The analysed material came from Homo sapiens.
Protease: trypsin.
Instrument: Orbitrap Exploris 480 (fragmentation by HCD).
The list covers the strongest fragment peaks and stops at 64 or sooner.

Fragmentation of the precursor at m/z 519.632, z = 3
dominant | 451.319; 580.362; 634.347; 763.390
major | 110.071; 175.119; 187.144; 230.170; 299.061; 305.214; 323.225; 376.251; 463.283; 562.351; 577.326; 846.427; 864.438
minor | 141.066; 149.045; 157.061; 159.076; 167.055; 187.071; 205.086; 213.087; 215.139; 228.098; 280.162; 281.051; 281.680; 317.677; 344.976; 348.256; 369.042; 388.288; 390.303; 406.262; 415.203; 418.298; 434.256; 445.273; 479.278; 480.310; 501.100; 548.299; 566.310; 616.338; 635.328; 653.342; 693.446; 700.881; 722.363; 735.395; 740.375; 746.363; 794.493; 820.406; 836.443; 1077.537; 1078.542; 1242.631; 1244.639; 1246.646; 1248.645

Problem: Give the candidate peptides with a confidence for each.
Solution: (tmtpro)-ASNGETLEK(tmtpro)
Confidence in the match: 0.99

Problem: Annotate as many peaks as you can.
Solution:
| m/z | ion |
|---|---|
| 451.319 | y1 |
| 580.362 | y2 |
| 693.446 | y3 |
| 794.493 | y4 |
| 376.251 | b1 |
| 463.283 | b2 |
| 577.326 | b3 |
| 634.347 | b4 |
| 763.390 | b5 |
| 864.438 | b6 |
| 562.351 | y2-H2O |
| 281.680 | y2-H2O(2+) |
| 445.273 | b2-H2O |
| 616.338 | b4-H2O |
| 746.363 | b5-NH3 |
| 846.427 | b6-H2O |
| 348.256 | a1 |
| 735.395 | a5 |
| 836.443 | a6 |
| 159.076 | internal-GE-CO |
| 187.071 | internal-GE |
| 187.144 | internal-TL-CO |
| 215.139 | internal-TL |
| 305.214 | intact tag |

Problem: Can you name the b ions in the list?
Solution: b1, b2, b3, b4, b5 and b6.

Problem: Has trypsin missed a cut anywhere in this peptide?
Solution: None.

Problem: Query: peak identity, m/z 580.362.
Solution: m/z 580.362, ion y2, the last 2 residues (EK), charge 1+.